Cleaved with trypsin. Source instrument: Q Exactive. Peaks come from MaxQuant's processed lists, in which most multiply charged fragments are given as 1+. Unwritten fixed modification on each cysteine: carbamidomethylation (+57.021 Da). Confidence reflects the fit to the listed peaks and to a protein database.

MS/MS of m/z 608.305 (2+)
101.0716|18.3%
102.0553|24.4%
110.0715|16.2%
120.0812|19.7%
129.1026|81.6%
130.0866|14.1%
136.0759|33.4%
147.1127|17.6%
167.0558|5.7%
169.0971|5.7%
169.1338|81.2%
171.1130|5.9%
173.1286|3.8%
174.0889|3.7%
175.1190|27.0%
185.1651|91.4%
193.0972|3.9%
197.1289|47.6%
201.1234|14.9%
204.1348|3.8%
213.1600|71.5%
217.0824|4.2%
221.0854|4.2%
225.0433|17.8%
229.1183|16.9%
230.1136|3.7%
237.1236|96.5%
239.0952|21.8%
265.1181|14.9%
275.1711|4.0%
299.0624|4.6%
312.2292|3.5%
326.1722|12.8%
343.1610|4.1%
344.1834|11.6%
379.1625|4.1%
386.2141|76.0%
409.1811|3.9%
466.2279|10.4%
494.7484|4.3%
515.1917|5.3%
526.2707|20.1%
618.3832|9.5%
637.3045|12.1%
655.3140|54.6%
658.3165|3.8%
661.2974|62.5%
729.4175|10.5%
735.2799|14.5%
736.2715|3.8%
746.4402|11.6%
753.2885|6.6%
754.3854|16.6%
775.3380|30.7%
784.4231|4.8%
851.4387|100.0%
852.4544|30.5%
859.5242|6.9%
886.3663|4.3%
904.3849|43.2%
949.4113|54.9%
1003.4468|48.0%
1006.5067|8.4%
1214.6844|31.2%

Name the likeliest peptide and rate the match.
- VLVENPCEQK | 99%

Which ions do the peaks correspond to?
185.1651  a2
129.1026  y1-H2O
213.1600  b2
661.2974  y5
1003.4468  y8
904.3849  y7
775.3380  y6
102.0553  Imm-E
101.0716  Imm-Q
147.1127  y1
130.0866  y1-NH3
515.1917  int(PCEQ)
886.3663  y7-H2O
343.1610  int(VEN)
275.1711  y2
312.2292  b3